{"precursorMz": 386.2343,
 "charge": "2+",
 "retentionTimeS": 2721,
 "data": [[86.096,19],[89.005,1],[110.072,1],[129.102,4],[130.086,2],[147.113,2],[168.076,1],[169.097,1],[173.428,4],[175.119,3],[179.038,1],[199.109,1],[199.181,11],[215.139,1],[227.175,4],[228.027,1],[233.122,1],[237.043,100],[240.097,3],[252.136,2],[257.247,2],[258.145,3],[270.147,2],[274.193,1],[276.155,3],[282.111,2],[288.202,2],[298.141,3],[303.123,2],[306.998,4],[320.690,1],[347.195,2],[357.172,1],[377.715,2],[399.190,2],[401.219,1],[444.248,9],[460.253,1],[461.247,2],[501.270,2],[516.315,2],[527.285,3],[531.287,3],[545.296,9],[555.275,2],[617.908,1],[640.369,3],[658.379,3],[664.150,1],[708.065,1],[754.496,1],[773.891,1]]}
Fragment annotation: 147.11 -> y1+ +K, 276.16 -> y2+ +E, 347.20 -> y3+ +A, 444.25 -> y4+ +P, 545.30 -> y5+ +T, 658.38 -> y6+ +L, 227.18 -> b2+ +LL, 129.10 -> y1-H2O+, 130.09 -> y1-NH3+, 258.15 -> y2-H2O+, 527.29 -> y5-H2O+, 640.37 -> y6-H2O+, 320.69 -> y6-H2O++, 199.18 -> a2+, 252.14 -> internal-TPA-H2O, 270.15 -> internal-TPA, 298.14 -> internal-PAE, 399.19 -> internal-TPAE, 86.10 -> immonium L/I
Suggested sequence: LLTPAEK, 0.99
Molecular formula: C35H62N8O11
Theoretical neutral mass: 770.4538 Da
Mass error: +0.3 ppm
Bonds covered: 6 of 6
Protein: BRO1 domain-containing protein BROX (Brox, Q8K2Q7)
Residues: 165-171
Taxon: Mus musculus
Observed mass: 770.454 Da
Stretches of unproven order: none

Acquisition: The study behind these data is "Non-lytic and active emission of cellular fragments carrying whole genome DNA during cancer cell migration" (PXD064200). This sample is of Mus musculus origin. Proteolysis was carried out with trypsin. What were the spectra measured on? Orbitrap Fusion.